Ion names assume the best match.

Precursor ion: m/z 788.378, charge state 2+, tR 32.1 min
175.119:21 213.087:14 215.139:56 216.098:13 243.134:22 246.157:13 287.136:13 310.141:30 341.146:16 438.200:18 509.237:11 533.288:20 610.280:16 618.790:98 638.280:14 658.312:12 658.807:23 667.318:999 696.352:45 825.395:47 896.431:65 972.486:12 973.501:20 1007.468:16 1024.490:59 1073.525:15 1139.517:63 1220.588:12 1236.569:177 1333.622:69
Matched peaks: 175.119 = y1 +R | 246.157 = y2 +A | 533.288 = y4 +C(pam)I | 696.352 = y5 +Y | 825.395 = y6 +E | 896.431 = y7 +A | 1024.490 = y8 +Q | 1139.517 = y9 +D | 1236.569 = y10 +P | 618.790 = y10(2+) | 1333.622 = y11 +P | 667.318 = y11(2+) | 243.134 = b2 +EL | 1007.468 = y8-17 | 610.280 = y10-17(2+) | 658.312 = y11-18(2+) | 658.807 = y11-17(2+) | 215.139 = a2 | 213.087 = PD internal | 310.141 = PPD internal | 341.146 = PDQ internal | 438.200 = PPDQ internal | 509.237 = PPDQA internal | 638.280 = PPDQAE internal
Candidates:
- ELPPDQAEYC(pam)IAR (likely, 75%)

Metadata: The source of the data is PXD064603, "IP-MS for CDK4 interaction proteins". Species of origin: Homo sapiens. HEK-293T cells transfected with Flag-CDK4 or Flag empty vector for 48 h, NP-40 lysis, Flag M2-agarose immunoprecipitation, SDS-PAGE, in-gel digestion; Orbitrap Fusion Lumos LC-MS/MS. Conditions of this sample: strain: HEK-293T; material: cells; genotype: Flag-CDK4 overexpression; treatment: anti-Flag immunoprecipitation; time: 48 h after transfection; extract: Flag M2-agarose pull-down, SDS-PAGE. Digestion enzyme: trypsin. Mass spectrometer Orbitrap Fusion Lumos, fragmentation HCD.